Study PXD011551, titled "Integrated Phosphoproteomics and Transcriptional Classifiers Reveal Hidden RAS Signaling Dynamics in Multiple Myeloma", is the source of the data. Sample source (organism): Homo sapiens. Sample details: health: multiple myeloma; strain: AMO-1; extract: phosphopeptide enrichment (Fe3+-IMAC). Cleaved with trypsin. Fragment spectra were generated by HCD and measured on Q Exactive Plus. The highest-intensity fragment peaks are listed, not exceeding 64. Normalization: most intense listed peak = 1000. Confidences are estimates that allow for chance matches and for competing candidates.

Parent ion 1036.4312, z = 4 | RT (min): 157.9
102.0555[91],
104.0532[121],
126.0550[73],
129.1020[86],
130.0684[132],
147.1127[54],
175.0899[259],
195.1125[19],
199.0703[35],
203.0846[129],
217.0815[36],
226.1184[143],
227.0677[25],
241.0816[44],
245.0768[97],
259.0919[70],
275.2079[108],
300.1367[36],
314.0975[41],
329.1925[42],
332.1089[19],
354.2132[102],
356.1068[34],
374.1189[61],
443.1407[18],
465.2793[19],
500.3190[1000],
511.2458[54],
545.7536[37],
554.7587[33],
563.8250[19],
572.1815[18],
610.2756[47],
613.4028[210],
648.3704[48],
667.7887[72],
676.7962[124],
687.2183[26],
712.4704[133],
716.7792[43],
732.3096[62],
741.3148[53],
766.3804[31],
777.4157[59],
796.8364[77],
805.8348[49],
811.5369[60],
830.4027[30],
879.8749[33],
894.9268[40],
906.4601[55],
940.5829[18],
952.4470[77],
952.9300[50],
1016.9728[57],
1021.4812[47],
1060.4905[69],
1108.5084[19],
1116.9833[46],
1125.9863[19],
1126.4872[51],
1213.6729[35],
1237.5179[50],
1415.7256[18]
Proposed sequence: MAPPPKEVEEDS[Phospho]EDEEMSEDEEDDSSGEEVVIPQKK, leaning; MAPPPKEVEEDSEDEEMS[Phospho]EDEEDDSSGEEVVIPQKK, doubtful
The peaks do not settle the modification site.
Protein: Nucleolin (NCL, P19338)
Taxon: Homo sapiens
Annotated peaks (top candidate):
147.11 y1
275.21 y2
500.32 y4
613.40 y5
712.47 y6
811.54 y7
940.58 y8
563.83 y10 2+
1213.67 y11
1415.73 y13
830.40 y15 2+
894.93 y16 2+
952.45 y17 2+
1016.97 y18 2+
1060.49 y19 2+
1125.99 y20 2+
203.08 b2
300.14 b3
129.10 y1-H2O
1116.98 y20-H2O 2+
175.09 a2
195.11 int PP
199.07 int SE-H2O
217.08 int SE
226.12 int PQ
227.07 int ED-H2O
241.08 int EE-H2O
245.08 int ED
259.09 int EE
314.10 int SED-H2O
332.11 int SED
354.21 int PQK
356.11 int EED-H2O
374.12 int EED
648.37 int PPPKEV
102.06 immonium E
104.05 immonium M